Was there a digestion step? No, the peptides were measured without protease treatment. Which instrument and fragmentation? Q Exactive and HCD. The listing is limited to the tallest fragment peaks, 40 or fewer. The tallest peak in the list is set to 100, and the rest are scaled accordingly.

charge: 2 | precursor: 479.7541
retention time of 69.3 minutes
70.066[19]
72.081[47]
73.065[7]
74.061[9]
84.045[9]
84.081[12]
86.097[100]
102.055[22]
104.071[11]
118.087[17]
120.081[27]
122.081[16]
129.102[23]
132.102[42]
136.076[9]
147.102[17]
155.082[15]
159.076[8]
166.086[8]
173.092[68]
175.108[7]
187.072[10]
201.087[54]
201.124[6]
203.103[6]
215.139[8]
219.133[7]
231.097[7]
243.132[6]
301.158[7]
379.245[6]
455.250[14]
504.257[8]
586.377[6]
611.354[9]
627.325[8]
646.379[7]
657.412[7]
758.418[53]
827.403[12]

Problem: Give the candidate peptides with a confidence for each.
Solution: AEFRPPEL [very strong, 99%]

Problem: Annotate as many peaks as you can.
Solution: 86.097 [immonium L/I]; 173.092 [a2]; 201.087 [b2]; 758.418 [y6]; 132.102 [y1]; 120.081 [immonium F]; 102.055 [immonium E]; 70.066 [immonium P]; 455.250 [y4]; 827.403 [b7]; 84.045 [immonium E-H2O]; 611.354 [y5]; 504.257 [b4]; 301.158 [b5++]; 243.132 [y2-H2O]

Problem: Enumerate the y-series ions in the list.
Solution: y1, y4, y5 and y6.

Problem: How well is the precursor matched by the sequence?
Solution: The theoretical value, m/z 479.7533, yields a relative error of +1.7 ppm.